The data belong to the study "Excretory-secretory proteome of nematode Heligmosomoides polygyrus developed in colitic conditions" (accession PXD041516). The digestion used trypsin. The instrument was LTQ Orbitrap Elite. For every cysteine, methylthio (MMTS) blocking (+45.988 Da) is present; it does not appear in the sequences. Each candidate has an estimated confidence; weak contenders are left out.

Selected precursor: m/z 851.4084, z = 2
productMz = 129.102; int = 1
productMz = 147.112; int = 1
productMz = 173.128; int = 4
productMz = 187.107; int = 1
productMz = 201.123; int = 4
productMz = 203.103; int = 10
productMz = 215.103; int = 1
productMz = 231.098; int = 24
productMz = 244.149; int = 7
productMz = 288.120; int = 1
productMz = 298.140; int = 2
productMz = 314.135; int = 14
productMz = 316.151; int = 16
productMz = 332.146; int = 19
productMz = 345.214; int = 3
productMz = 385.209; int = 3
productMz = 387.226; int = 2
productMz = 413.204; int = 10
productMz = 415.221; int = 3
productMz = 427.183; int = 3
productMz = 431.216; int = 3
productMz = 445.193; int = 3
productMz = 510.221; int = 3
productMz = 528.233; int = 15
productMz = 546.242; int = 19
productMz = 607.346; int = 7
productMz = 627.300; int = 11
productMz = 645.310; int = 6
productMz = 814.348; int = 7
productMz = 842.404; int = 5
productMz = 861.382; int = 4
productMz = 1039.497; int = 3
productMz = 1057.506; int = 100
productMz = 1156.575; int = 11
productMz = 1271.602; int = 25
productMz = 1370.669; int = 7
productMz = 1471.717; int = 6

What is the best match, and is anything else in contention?
#1 TETVDVPVEEEETPK, 99%

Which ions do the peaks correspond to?
y1-18 (129.10); y1 (147.11); int TV-28 (173.13); int VD-28 (187.11); int TV (201.12); a2 (203.10); int VD (215.10); b2 (231.10); int TVD-18 (298.14); b3-18 (314.14); int TVD (316.15); b3 (332.15); y3 (345.21); b4-18 (413.20); int TVDV (415.22); b4 (431.22); int ETVD (445.19); b5-18 (528.23); b5 (546.24); b6-18 (627.30); b6 (645.31); precursor-18^2 (842.40); y7 (861.38); y9-18 (1039.50); y9 (1057.51); y10 (1156.58); y11 (1271.60); y12 (1370.67); y13 (1471.72)

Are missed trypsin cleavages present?
The peptide contains none.

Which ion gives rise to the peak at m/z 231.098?
m/z: 231.098 | Ion: b2 | Description: the first 2 residues (TE), charge 1+